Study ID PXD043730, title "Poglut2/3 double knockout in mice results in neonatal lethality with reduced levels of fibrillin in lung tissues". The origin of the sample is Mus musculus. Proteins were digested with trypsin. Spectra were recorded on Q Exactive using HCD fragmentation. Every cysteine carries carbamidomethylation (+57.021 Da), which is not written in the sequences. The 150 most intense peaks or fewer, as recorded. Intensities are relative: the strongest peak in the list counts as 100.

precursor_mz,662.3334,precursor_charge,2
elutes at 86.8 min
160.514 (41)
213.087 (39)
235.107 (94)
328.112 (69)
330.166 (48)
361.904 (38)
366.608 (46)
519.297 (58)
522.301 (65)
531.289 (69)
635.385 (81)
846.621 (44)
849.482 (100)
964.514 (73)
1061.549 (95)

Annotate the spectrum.
522.301 = y(4), 635.385 = y(5) +I, 849.482 = y(7) +DV, 964.514 = y(8) +D, 1061.549 = y(9) +P, 531.289 = y(9)++, 235.107 = a(2), 213.087 = internal PD, 328.112 = internal PDD

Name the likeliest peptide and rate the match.
DFPDDVISFIR [95%]

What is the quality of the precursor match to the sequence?
Calc. m/z 662.3326, error +1.2 ppm.

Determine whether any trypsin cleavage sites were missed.
The peptide contains none.

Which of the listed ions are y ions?
y4, y5, y7, y8 and y9.

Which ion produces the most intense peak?
The peak at m/z 849.482 belongs to y(7), i.e. the last 7 residues (DVISFIR), charge 1+.